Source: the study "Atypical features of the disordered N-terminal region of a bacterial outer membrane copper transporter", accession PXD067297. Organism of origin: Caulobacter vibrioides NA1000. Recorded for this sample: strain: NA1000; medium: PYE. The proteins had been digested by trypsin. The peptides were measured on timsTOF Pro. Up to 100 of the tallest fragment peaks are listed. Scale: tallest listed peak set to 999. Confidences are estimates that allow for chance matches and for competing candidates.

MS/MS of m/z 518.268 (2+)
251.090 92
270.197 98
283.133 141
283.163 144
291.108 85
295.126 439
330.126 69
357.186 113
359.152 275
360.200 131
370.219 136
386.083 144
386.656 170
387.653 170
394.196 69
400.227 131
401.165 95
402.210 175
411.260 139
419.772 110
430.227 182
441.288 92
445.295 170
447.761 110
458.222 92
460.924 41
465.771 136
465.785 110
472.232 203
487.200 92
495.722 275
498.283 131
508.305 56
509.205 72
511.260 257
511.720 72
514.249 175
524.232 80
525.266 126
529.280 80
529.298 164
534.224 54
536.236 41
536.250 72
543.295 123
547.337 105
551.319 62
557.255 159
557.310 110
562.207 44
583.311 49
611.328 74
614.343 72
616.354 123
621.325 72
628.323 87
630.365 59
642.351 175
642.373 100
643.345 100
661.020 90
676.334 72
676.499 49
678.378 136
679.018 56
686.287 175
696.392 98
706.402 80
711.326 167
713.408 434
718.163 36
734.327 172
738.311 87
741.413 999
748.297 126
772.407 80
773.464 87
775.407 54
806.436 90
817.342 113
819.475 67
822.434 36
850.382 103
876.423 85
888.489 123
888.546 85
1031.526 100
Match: KDDVALVFE 0.95
Mods: none | Formula: C47H74N10O16 | Calculated mass: 1034.5284 Da | Explained intensity: 25% | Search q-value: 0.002 | Source protein: Acetyl-coenzyme A synthetase (acsA, Q9A2I0) | Location: 91-99 | Organism: Caulobacter vibrioides | Observed mass: 1034.521 Da
Labelled peaks: 295.126 y2; 394.196 y3; 359.152 b3; 458.222 b4; 642.351 b6; 741.413 b7; 888.489 b8; 511.260 b5-H2O; 430.227 a4; 330.126 int. DDV; 401.165 int. DDVA